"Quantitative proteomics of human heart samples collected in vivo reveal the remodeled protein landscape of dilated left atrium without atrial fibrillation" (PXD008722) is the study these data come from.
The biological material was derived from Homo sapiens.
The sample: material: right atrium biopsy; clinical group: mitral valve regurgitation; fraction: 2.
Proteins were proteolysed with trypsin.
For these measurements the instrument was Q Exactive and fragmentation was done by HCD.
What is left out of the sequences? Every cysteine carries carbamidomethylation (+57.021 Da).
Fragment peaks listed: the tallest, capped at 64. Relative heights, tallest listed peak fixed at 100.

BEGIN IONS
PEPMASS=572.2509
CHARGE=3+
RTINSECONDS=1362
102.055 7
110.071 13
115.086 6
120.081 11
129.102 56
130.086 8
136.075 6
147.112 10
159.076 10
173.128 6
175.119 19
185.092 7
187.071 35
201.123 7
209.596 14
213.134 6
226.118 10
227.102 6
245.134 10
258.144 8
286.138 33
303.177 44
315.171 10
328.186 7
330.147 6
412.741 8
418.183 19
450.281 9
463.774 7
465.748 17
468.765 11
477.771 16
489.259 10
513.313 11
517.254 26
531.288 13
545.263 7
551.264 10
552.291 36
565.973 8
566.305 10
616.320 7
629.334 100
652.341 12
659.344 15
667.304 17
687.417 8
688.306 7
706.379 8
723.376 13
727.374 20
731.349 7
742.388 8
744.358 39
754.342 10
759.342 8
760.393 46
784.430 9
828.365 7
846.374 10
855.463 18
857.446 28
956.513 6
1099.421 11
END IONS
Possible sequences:
1. RNM[+15.9949]VVDDDSPEMYK - confident, 99%
PTMs: oxidation on M3; Calculated monoisotopic mass: 1713.7338 Da; Error: -1.7 ppm; Explained intensity: 23%; Bond coverage: 8 of 13; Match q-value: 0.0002; From protein: Nexilin (NEXN, Q0ZGT2); Organism: Homo sapiens; Observed mass: 1713.731 Da
Peak annotations: {"imm(E)": 102.055, "y1-H2O": 129.102, "y1-NH3": 130.086, "imm(Y)": 136.075, "y1": 147.112, "b3++": 209.596, "b3": 418.183, "a4": 489.259, "b4": 517.254, "b5": 616.320, "y5": 667.304, "b6": 731.349, "y6": 754.342, "b7-H2O": 828.365, "b7": 846.374, "y9": 1099.421}